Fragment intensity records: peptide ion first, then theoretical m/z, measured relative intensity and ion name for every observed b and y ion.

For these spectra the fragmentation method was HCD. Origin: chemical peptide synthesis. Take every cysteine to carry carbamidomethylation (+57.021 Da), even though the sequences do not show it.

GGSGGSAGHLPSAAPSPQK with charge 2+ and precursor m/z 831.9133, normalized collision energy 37
147.113 9 y1
275.171 14 y2
372.224 100 y3
459.256 19 y4
556.309 55 y5
627.346 10 y6
668.275 68 b9
781.359 81 b10
882.468 80 y9
995.552 23 y10
1036.481 9 b13
1107.518 21 b14
1132.611 12 y11
1189.632 8 y12

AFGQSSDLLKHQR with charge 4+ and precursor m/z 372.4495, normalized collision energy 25
175.119 7 y1
219.113 18 b2
220.622 6 y3^2+
265.505 1 y6^3+
276.134 2 b3
284.669 8 y4^2+
303.178 9 y2
303.847 2 y7^3+
332.858 2 y8^3+
341.211 19 y5^2+
361.868 2 y9^3+
397.753 32 y6^2+
404.193 4 b4
404.555 1 y10^3+
423.562 2 y11^3+
440.236 41 y3
455.267 45 y7^2+
472.585 3 y12^3+
491.225 2 b5
498.783 36 y8^2+
542.299 100 y9^2+
568.331 25 y4
606.328 6 y10^2+
634.839 22 y11^2+
681.415 11 y5
794.500 2 y6
909.526 2 y7

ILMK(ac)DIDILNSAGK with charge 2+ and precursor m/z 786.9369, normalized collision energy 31
147.113 21 y1
204.134 10 y2
227.175 65 b2
275.171 7 y3
362.203 21 y4
476.246 27 y5
589.330 22 y6
608.333 10 y11^2+
643.348 6 b5
673.853 19 y12^2+
702.414 24 y7
817.441 49 y8
871.459 7 b7
930.525 40 y9
1045.552 100 y10
1215.658 41 y11
1346.698 39 y12

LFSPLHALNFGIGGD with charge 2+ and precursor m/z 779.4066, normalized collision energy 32
134.045 64 y1
191.066 24 y2
248.088 69 y3
261.160 36 b2
348.192 14 b3
361.172 21 y4
418.193 14 y5
497.279 3 b9^2+
565.262 12 y6
599.324 10 b11^2+
679.305 4 y7
695.388 16 b6
766.425 29 b7
863.426 3 y9
879.509 23 b8
993.552 33 b9
1000.485 4 y10
1140.620 25 b10
1197.641 100 b11
1210.621 12 y12
1297.654 16 y13
1310.726 18 b12

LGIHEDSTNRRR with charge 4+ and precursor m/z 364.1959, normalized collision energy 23
171.113 1 b2
175.119 1 y1
263.819 1 y6^3+
390.862 28 y9^3+
395.226 4 y6^2+
428.557 7 y10^3+
447.564 100 y11^3+
452.739 3 y7^2+
517.260 10 y8^2+
585.790 9 y9^2+

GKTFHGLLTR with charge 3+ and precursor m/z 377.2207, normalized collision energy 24
175.119 7 y1
186.124 19 b2
276.167 10 y2
286.153 19 b5^2+
314.664 7 b6^2+
348.711 78 y6^2+
389.251 33 y3
422.245 16 y7^2+
434.240 1 b4
472.769 100 y8^2+
478.272 3 b9^2+
502.335 14 y4
536.817 1 y9^2+
559.356 72 y5
571.299 3 b5
628.320 3 b6
696.415 19 y6

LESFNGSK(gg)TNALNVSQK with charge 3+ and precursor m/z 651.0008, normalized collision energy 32
147.113 33 y1
243.134 100 b2
275.171 18 y2
330.166 27 b3
362.203 98 y3
461.272 32 y4
575.315 82 y5
608.836 9 y10^2+
632.302 5 b11^2+
652.352 8 y11^2+
680.863 15 y12^2+
688.399 67 y6
735.331 7 b7
737.884 15 y13^2+
759.436 46 y7
811.418 9 y14^2+
854.934 19 y15^2+
873.479 54 y8
919.456 6 y16^2+
974.527 72 y9
1216.664 14 y10
1303.696 7 y11
1360.718 11 y12
1474.761 5 y13

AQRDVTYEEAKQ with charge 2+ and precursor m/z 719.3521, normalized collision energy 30
147.076 25 y1
275.171 39 y2
346.208 21 y3
471.231 7 b4
475.251 11 y4
482.230 14 b8^2+
546.751 18 b9^2+
570.299 11 b5
604.294 4 y5
646.318 11 b11^2+
671.347 14 b6
834.410 18 b7
963.453 36 b8
1092.496 68 b9
1163.533 100 b10
1291.628 18 b11

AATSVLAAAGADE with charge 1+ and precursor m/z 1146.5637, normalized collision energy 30
143.081 9 b2
148.060 5 y1
244.129 23 b3
263.087 24 y2
331.161 11 b4
334.124 8 y3
391.146 18 y4
430.230 65 b5
462.183 25 y5
533.220 29 y6
543.314 84 b6
604.257 22 y7
614.351 100 b7
685.388 68 b8
717.341 15 y8
756.425 20 b9
813.446 24 b10
884.484 8 b11